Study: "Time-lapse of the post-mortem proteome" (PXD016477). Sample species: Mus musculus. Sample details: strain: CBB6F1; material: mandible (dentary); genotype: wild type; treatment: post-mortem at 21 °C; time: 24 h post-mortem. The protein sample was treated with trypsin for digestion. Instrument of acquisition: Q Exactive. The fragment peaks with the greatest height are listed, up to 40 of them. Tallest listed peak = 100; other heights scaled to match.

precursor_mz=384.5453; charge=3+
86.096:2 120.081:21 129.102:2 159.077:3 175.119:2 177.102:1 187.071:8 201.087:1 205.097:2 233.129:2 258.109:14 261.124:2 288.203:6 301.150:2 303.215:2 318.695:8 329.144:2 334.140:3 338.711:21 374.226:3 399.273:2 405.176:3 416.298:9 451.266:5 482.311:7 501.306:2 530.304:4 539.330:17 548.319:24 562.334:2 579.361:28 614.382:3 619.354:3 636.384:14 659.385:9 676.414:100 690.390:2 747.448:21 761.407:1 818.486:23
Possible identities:
#1 FGEAAPYLRK, 99%
Mods: none
Chemical formula: C54H82N14O14
Intensity explained: 75%
Bonds covered: 7 of 9
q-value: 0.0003
Ions assigned:
303.215: y2
416.298: y3
579.361: y4
676.414: y5
338.711: y5²⁺
747.448: y6
374.226: y6²⁺
818.486: y7
205.097: b2
334.140: b3
405.176: b4
129.102: y1-H2O
399.273: y3-NH3
562.334: y4-NH3
659.385: y5-NH3
177.102: a2
159.077: internal GE-CO
187.071: internal GE
201.087: internal EA
233.129: internal PY-CO
258.109: internal GEA
261.124: internal PY
329.144: internal GEAA
530.304: internal PYLR
86.096: imm. L/I
120.081: imm. F